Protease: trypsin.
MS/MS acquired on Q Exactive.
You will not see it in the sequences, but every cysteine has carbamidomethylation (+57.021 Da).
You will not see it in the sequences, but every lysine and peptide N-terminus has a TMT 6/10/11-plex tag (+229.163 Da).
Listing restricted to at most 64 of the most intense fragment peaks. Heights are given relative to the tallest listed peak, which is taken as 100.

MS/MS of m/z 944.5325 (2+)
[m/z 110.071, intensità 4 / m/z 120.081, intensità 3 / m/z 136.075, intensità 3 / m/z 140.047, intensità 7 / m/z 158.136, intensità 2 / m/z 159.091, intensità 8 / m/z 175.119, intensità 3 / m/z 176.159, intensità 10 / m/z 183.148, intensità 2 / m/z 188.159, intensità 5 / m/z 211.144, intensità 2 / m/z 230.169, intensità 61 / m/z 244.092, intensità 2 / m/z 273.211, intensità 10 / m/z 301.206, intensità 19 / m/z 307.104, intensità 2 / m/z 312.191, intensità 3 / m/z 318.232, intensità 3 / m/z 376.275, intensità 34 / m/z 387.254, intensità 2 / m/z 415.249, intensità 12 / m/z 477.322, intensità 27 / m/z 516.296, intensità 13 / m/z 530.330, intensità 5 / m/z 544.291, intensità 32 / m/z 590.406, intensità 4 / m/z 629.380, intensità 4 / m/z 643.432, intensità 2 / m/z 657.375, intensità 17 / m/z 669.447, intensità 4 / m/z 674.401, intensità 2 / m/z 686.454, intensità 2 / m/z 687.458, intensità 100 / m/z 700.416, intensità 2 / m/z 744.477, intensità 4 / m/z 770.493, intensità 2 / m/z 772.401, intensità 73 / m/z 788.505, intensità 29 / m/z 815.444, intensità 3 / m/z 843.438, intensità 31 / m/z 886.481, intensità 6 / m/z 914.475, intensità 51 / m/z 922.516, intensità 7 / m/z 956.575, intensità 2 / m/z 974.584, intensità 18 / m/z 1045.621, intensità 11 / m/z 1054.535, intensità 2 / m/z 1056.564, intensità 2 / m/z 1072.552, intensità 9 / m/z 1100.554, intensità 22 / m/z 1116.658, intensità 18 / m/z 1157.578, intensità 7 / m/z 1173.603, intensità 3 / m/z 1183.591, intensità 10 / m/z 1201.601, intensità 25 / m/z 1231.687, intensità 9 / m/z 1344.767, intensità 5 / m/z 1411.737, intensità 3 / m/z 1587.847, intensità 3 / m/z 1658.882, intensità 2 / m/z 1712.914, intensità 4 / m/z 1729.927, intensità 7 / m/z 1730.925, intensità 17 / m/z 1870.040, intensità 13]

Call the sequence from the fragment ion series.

Neutral precursor mass: 1887.050 Da, from m/z 944.5325 at charge 2+.

The y ions, taken from the C-terminus, build up from water plus a proton (19.018):
y1 376.275: +357.257 = K(+229.16)
y2 477.322: +101.047 = T
y3 590.406: +113.084 = L/I
y4 687.458: +97.052 = P
y5 788.505: +101.047 = T
y6 974.584: +186.079 = W
y7 1045.621: +71.037 = A
y8 1116.658: +71.037 = A
y9 1231.687: +115.029 = D
y10 1344.767: +113.080 = L/I
y12 1587.847: +243.080 = a gap, perhaps D + Q, or E + N
MH+ exceeds the last y ion by 300.21, corresponding to A with the terminal +229.16

b series | from N-terminus | start H+ (1.007):
b1 301.206: +300.199 = A with the terminal +229.16
b2 415.249: +114.043 = N
b3 544.291: +129.042 = E
b4 657.375: +113.084 = L/I
b5 772.401: +115.026 = D
b6 843.438: +71.037 = A
b7 914.475: +71.037 = A
b8 1100.554: +186.079 = W
b9 1201.601: +101.047 = T
b11 1411.737: +210.136 = a gap, perhaps L/I + P
Interval from the last b ion to the full peptide (MH+ less H2O): 458.31 = a gap, perhaps K(+229.16) + T

matched_peptide = ANELDAAWTPLTK; calculated_mass = 1887.051 Da. The steps do not tell L from I, so the letters chosen there are not shown by the ladders.

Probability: 0.99
Fragment assignments:
159.091  imm. W
183.148  internal PL-CO
211.144  internal PL
230.169  tag ion
244.092  internal NE
273.211  a1
301.206  b1
312.191  internal TPL
376.275  y1
387.254  a2
415.249  b2
477.322  y2
516.296  a3
544.291  b3
590.406  y3
629.380  a4
657.375  b4
669.447  y4-H2O
687.458  y4
770.493  y5-H2O
772.401  b5
788.505  y5
815.444  a6
843.438  b6
886.481  a7
914.475  b7
956.575  y6-H2O
974.584  y6
1045.621  y7
1072.552  a8
1100.554  b8
1116.658  y8
1173.603  a9
1183.591  b9-H2O
1201.601  b9
1231.687  y9
1344.767  y10
1411.737  b11
1587.847  y12